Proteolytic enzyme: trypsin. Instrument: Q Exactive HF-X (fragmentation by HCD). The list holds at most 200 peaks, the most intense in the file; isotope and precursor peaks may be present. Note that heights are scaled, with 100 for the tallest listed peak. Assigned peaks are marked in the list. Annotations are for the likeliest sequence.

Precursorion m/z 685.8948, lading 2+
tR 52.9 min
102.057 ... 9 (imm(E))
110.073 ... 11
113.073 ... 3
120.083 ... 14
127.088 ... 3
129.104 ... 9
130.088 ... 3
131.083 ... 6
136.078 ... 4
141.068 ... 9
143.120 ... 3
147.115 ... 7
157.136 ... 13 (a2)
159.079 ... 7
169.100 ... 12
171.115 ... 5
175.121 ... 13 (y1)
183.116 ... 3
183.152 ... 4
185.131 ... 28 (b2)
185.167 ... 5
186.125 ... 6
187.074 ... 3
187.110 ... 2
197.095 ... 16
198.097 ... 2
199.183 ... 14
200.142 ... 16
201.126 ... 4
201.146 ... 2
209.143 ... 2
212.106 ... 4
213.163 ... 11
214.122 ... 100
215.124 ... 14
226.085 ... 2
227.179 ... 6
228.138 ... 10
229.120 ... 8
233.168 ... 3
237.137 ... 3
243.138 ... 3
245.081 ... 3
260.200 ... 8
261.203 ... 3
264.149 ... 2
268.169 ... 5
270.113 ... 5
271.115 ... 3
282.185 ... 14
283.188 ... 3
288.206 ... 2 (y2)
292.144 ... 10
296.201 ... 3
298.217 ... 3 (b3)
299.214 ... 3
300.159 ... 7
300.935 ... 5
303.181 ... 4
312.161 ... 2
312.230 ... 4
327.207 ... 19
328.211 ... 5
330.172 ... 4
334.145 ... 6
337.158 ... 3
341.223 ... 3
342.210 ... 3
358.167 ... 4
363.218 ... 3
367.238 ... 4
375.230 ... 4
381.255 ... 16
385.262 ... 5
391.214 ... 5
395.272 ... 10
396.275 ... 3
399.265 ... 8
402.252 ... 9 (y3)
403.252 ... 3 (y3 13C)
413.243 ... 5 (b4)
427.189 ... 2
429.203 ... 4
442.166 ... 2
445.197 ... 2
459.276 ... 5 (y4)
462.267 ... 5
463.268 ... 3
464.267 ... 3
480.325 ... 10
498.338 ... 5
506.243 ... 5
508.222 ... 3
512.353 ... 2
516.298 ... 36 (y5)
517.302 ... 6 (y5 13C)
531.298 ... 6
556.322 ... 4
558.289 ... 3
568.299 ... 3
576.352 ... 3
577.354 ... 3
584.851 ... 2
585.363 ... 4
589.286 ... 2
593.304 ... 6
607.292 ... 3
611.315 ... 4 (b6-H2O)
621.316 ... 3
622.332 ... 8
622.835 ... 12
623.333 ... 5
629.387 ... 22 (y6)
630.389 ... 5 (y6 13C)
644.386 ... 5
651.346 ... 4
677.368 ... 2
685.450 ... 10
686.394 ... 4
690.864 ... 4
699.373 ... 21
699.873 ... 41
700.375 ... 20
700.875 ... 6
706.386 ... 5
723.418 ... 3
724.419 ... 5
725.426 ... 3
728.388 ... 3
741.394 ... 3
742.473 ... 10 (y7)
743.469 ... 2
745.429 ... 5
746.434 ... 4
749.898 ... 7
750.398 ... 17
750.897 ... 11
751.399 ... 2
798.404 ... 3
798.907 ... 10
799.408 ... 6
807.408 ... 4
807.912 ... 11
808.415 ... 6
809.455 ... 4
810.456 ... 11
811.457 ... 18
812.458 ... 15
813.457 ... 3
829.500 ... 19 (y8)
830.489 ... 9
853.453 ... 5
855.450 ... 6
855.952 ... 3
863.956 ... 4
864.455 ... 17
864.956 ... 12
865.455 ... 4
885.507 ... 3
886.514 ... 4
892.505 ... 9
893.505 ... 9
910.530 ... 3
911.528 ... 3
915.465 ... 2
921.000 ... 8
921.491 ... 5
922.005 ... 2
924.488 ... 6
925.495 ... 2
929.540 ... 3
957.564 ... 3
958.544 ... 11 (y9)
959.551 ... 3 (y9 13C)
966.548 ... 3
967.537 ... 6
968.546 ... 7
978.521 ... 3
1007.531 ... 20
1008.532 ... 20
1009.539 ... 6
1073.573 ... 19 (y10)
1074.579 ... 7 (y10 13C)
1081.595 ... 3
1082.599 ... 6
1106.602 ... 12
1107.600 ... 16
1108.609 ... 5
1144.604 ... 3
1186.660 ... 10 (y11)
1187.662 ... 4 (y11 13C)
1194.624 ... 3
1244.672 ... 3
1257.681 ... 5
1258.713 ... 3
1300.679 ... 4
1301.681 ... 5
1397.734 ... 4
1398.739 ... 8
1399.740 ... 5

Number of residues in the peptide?
13 residues long.

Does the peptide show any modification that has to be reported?
No, there is none to report.

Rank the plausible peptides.
IALDESLIGGNIR
Confidence in the match: near certain
Apparently also in the isolation window: VNIIDTPGHVDFTIEVQR, 3+, precursor 685.04. Ions: 214.12: b2; 303.18: y2; 327.21: b3; 531.30: y4; 745.43: y6; 892.51: y7; 1007.53: y8; 1106.60: y9; 1300.68: y11; 1397.73: y12